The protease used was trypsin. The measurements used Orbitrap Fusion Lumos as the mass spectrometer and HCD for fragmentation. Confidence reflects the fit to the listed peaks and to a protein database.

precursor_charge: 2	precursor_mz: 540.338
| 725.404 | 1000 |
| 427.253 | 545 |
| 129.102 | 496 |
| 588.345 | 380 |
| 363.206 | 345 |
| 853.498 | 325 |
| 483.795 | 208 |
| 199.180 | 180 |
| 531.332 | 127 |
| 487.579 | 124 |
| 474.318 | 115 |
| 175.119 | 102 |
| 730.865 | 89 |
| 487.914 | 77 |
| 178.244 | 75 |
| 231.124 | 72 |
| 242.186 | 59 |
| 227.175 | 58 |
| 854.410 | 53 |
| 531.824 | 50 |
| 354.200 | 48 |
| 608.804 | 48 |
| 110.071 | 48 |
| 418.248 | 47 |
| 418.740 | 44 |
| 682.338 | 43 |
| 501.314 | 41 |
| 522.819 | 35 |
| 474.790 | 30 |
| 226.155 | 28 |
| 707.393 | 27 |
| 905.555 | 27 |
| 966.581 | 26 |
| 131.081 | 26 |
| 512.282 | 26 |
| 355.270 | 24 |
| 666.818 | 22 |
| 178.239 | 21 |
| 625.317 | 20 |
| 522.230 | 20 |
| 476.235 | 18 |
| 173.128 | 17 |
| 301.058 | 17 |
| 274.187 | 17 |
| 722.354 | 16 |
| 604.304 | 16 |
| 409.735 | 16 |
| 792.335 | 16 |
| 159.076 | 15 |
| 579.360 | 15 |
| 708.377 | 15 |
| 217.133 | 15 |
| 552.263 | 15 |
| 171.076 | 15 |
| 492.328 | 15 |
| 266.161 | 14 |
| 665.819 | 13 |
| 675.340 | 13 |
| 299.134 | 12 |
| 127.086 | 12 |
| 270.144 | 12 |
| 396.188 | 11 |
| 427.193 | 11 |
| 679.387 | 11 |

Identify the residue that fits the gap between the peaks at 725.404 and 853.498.
With a residue mass of 128.095, lysine (K) matches the gap of 128.094.

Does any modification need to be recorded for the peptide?
No, there is none to report.

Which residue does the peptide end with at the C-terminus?
Arginine [R].

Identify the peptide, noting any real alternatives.
#1 LLKHSNIVR - 99%

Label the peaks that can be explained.
110.07 -> immonium H | 175.12 -> y1 | 199.18 -> a2 | 227.18 -> b2 | 242.19 -> int(LK) | 266.16 -> int(KH) | 274.19 -> y2 | 354.20 -> y6-H2O++ | 355.27 -> b3 | 363.21 -> y6++ | 418.25 -> y7-H2O++ | 418.74 -> y7-NH3++ | 427.25 -> y7++ | 474.32 -> b4-H2O | 474.79 -> y8-H2O++ | 483.80 -> y8++ | 492.33 -> b4 | 501.31 -> y4 | 531.33 -> precursor-H2O++ | 531.82 -> precursor-NH3++ | 579.36 -> b5 | 588.35 -> y5 | 707.39 -> y6-H2O | 708.38 -> y6-NH3 | 725.40 -> y6 | 853.50 -> y7 | 905.56 -> b8 | 966.58 -> y8

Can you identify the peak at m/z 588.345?
The annotation at m/z 588.345 is y5, which stands for the last 5 residues (SNIVR), charge 1+.

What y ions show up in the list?
y1, y2, y4, y5, y6, y7 and y8.

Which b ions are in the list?
b2, b3, b4, b5 and b8.